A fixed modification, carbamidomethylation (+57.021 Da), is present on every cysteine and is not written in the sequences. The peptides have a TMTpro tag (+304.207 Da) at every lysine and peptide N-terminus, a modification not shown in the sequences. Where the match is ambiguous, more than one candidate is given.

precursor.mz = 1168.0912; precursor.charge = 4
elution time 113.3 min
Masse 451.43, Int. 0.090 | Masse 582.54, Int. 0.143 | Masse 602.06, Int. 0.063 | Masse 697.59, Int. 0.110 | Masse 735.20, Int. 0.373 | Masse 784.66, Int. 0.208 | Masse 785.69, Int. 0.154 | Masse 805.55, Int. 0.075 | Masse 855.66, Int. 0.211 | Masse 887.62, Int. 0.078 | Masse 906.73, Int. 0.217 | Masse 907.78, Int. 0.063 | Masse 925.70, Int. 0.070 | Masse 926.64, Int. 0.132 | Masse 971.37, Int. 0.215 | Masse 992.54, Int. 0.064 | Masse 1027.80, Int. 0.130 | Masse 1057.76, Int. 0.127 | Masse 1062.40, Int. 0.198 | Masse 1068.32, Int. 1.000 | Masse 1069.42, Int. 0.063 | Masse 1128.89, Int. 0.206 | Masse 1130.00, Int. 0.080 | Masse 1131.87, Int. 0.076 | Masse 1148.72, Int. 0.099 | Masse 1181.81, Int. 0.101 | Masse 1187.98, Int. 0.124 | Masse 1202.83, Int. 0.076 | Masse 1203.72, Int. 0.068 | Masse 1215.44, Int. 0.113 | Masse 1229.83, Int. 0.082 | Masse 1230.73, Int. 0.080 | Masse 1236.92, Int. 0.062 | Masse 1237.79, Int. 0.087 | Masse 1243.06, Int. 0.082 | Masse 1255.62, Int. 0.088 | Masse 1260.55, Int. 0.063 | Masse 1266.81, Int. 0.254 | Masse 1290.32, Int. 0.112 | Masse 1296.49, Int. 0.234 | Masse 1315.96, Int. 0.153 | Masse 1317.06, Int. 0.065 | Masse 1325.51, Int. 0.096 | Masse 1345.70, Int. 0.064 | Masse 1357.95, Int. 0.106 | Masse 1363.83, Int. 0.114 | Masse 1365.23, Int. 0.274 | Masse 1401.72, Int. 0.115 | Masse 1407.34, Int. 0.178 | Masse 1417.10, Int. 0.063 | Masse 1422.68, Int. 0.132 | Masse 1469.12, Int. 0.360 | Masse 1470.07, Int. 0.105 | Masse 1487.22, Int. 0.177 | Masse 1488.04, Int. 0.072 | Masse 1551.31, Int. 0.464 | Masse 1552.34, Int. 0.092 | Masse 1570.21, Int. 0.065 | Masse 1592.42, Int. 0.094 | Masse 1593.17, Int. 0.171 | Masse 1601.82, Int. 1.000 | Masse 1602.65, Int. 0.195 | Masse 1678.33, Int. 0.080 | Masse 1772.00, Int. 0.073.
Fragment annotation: 451.43 = y1; 582.54 = y2; 602.06 = b9++; 697.59 = y3; 735.20 = y11++; 784.66 = y4; 805.55 = b5; 855.66 = y5; 906.73 = b6; 907.78 = b6 13C; 925.70 = b15++; 926.64 = y6; 1027.80 = y7; 1128.89 = y8; 1130.00 = y8 13C; 1131.87 = b8; 1148.72 = b19++; 1187.98 = y16++; 1202.83 = b9; 1203.72 = b9 13C; 1255.62 = y29+++; 1315.96 = b10; 1317.06 = b10 13C; 1417.10 = b11; 1422.68 = b21++; 1469.12 = y11; 1470.07 = y11 13C; 1487.22 = b22++; 1592.42 = b24-H2O++
First choice: DLGSQTPQALTFNDGMSEVKDEQTPGWTTAASDMK
Reliability: near certain, 99%
Mods: only the fixed ones | Elemental formula: C182[13C]21H321N45[15N]6O69S2 | Theoretical neutral mass: 4668.3145 Da | Precursor mass error: +4.5 ppm | Bond coverage: 19 of 34 | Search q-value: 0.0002

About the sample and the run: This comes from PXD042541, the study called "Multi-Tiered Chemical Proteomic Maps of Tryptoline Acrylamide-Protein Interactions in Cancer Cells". The sample comes from Homo sapiens. The sample: strain: Ramos; material: cells. Enzymatic digestion was performed using trypsin. Fragmentation method: CID. The fragment scans are low resolution (about ±0.5 m/z).